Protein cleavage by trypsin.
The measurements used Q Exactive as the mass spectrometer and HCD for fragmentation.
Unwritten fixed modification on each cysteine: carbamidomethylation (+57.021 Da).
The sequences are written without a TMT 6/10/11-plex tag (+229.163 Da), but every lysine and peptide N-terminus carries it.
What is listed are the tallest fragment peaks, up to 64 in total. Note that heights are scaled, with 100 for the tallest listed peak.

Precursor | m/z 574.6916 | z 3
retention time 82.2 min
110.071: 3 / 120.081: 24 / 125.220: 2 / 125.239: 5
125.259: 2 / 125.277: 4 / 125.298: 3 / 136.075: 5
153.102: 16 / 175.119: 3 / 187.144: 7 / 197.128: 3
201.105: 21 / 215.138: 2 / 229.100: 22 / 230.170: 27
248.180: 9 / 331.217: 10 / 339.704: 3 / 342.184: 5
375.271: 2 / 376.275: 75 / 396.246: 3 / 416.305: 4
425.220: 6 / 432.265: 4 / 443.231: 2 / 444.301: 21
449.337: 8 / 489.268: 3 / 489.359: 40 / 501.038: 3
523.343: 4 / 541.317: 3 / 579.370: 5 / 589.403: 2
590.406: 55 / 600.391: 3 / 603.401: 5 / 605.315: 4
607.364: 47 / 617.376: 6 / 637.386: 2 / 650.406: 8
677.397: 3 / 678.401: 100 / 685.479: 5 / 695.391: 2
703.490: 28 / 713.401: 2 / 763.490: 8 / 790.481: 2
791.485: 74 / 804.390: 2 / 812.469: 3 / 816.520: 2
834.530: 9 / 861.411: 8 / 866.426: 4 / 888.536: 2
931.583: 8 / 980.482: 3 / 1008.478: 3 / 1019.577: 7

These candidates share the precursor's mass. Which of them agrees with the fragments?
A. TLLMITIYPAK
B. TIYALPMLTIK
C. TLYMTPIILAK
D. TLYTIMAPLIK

TIYALPMLTIK, candidate B. Matched b and y ions stand at 3 for A, 13 for B, 4 for C and 5 for D.

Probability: 99%
Identified fragments:
  136.075 imm. Y
  187.144 internal LT-28
  197.128 internal LT-18
  201.105 internal PM-28
  215.138 internal LT
  229.100 internal PM
  230.170 whole tag
  331.217 b(1)
  342.184 internal LPM
  376.275 y(1)
  416.305 a(2)
  443.231 internal PMLT
  444.301 b(2)
  489.359 y(2)
  579.370 a(3)
  590.406 y(3)
  607.364 b(3)
  650.406 a(4)
  678.401 b(4)
  685.479 y(4)-18
  703.490 y(4)
  763.490 a(5)
  791.485 b(5)
  816.520 y(5)-18
  834.530 y(5)
  888.536 b(6)
  931.583 y(6)
  1019.577 b(7)